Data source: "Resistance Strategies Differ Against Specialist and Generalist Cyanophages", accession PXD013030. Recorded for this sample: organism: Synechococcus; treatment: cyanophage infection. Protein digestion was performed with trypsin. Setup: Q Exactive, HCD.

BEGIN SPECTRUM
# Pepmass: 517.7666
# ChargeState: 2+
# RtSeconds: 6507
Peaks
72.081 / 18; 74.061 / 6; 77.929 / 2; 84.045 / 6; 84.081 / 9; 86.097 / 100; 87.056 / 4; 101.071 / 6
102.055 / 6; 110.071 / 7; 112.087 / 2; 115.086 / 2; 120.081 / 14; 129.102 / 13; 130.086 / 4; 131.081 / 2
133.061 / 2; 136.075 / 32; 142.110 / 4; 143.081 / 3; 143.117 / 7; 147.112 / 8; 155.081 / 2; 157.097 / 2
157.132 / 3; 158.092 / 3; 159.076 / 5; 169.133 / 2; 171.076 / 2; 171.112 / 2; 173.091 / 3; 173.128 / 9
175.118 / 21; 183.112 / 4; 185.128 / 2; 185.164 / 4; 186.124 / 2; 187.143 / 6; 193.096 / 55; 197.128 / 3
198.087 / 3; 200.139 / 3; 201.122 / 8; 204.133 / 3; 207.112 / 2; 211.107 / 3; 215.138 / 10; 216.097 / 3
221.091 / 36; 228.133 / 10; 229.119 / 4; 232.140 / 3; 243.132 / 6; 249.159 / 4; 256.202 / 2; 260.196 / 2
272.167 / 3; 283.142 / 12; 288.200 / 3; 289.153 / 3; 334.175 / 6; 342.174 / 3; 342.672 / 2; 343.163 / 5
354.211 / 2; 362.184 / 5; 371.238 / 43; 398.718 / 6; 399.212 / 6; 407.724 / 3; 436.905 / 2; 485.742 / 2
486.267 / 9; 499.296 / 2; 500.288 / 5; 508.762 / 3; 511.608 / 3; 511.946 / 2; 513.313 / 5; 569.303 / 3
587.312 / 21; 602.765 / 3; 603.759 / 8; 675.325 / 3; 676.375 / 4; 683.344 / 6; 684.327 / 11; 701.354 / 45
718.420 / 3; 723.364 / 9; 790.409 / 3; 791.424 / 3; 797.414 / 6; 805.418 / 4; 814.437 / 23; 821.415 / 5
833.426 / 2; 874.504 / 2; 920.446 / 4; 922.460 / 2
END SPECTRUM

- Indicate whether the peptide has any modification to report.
  No modification to report.

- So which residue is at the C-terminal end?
  Arginine, written R.

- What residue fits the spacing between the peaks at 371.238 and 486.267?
  Spacing 115.029 -> aspartate (D), residue mass 115.027.

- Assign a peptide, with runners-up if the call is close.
  1. GYLNTDPVR, 99%

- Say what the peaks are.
  175.118 y1, 371.238 y3, 486.267 y4, 587.312 y5, 701.354 y6, 814.437 y7, 407.724 y7++, 221.091 b2, 334.175 b3, 158.092 y1-NH3, 354.211 y3-NH3, 569.303 y5-H2O, 683.344 y6-H2O, 684.327 y6-NH3, 342.174 y6-H2O++, 342.672 y6-NH3++, 797.414 y7-NH3, 398.718 y7-H2O++, 399.212 y7-NH3++, 193.096 a2, 508.762 p-H2O++, 169.133 PV-CO internal, 197.128 PV internal, 198.087 NT-H2O internal, 200.139 LN-CO internal, 216.097 NT internal, 228.133 LN internal, 72.081 Imm-V, 74.061 Imm-T, 86.097 Imm-L/I, 87.056 Imm-N, 112.087 Imm-R-NH3, 136.075 Imm-Y
Apparently also in the isolation window: IDEYGPIAR, 2+, precursor 517.27. Ions: 229.119 b2, 513.313 y5, 676.375 y6, 805.418 y7, 920.446 y8